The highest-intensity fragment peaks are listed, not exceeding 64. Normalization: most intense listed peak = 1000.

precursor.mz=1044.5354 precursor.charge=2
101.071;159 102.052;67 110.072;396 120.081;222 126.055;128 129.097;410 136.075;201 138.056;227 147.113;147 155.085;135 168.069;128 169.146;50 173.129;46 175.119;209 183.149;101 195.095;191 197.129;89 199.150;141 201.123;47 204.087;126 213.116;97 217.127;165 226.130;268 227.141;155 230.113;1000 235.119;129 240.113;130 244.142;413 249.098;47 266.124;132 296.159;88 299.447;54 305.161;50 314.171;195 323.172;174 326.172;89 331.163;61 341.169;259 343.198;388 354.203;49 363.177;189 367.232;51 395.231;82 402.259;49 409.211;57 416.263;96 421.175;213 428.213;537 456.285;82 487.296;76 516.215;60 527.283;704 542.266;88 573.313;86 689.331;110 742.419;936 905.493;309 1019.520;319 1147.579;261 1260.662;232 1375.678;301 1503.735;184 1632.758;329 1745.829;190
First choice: TQILEQDLQNYPGTAGALR
ID confidence: 99%
Mods: none | Molecular formula: C90H146N26O31 | Monoisotopic mass: 2087.0647 Da | Error: -4.1 ppm | Bond coverage: 13 of 18 | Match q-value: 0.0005 | Observed mass: 2087.056 Da | Order not shown by the fragments: T1-Q2, P12-T14, G16-L18
Explained peaks:
175.119 → y1
416.263 → y4
487.296 → y5
742.419 → y8
905.493 → y9
1019.520 → y10
1147.579 → y11
1260.662 → y12
1375.678 → y13
1503.735 → y14
230.113 → b2
343.198 → b3
456.285 → b4
326.172 → b3-NH3
101.071 → immonium Q
136.075 → immonium Y

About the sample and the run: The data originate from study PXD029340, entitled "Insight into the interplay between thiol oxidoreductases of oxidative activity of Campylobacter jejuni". Taxonomy: Campylobacter jejuni subsp. jejuni 81116. The sample: strain: 81116; genome: CP000814; material: cells; extract: periplasmic proteins (osmotic shock, TCA precipitation); medium: BHI with 5% fetal bovine serum; time: 16-18 h; setting: microaerobic, 37 °C. Digestion enzyme: trypsin. The experiment used Q Exactive as its mass spectrometer.